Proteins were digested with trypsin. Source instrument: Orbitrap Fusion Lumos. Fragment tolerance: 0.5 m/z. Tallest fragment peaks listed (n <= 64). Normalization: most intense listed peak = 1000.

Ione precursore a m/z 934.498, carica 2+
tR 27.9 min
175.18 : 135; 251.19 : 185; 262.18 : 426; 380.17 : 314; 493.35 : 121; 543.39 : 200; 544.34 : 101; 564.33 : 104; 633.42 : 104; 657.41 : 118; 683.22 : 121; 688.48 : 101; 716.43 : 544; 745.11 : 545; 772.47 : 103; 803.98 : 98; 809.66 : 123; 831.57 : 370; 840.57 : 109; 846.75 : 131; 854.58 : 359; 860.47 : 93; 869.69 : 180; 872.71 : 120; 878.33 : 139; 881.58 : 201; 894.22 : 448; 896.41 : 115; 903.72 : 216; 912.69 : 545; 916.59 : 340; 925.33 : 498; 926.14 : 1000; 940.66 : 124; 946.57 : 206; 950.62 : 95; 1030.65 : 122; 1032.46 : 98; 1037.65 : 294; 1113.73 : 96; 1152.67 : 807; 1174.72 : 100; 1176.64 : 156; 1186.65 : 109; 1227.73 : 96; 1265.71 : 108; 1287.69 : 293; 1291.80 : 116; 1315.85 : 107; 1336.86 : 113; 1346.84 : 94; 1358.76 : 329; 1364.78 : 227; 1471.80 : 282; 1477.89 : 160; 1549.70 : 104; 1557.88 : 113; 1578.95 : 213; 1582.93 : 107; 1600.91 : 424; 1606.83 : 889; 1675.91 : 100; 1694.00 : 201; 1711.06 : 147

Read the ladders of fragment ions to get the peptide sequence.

At charge 2+, a precursor m/z of 934.498 gives a neutral mass of 1866.981 Da.

y ladder from the C-terminus, baseline water + proton = 19.018:
y1 175.18: +156.16 = R
y2 262.18: +87.00 = S
y ion 716.43: +454.25 = an open gap
y ion 831.57: +115.14 = D
y ion 946.57: +115.00 = D
The whole peptide (MH+) lies 921.42 above the last y ion, matching an open gap

The b-ion series, read from the N-terminus, with a start of 1.007 (one proton):
b2 251.19: +250.18 = a gap that could be H + L/I, or S + Y
b3 380.17: +128.98 = E
b4 493.35: +113.18 = L/I
b5 564.33: +70.98 = A
b ion 1037.65: +473.32 = an open gap
b ion 1152.67: +115.02 = D
b ion 1265.71: +113.04 = L/I
b ion 1364.78: +99.07 = V
b ion 1477.89: +113.11 = L/I
b ion 1606.83: +128.94 = E
b ion 1694.00: +87.17 = S
Taking water and the last b ion from MH+ leaves 155.98 = R

Given the precursor mass, the b ion at 564.33 and the y ion at 946.57 break bonds that are 358.10 apart: an open gap

From these steps alone: <gap 250.18>ELA<gap 358.10>DDLVLESR. Mass does not tell L from I, so L stands for either.

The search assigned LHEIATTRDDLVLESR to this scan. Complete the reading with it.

Gap 250.18 -> LH (250.143)
Gap 358.10 -> TTR (358.196)
The peptide's calculated mass is 1866.980 Da.

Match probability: 99%
Fragment assignments: y1+ 175.18; b2+ 251.19; y2+ 262.18; b3+ 380.17; b4+ 493.35; b5+ 564.33; b11++ 633.42; y12++ 688.48; y6+ 716.43; y13++ 745.11; b14++ 803.98; y14++ 809.66; y7+ 831.57; prec-H2O++ 925.33; y8+ 946.57; b9+ 1037.65; b10+ 1152.67; y10-NH3+ 1186.65; b11+ 1265.71; y11-NH3+ 1287.69; b12-H2O+ 1346.84; y12-NH3+ 1358.76; b12+ 1364.78; y13-NH3+ 1471.80; b13+ 1477.89; a14+ 1578.95; y14-NH3+ 1600.91; b14+ 1606.83; b15-H2O+ 1675.91; b15+ 1694.00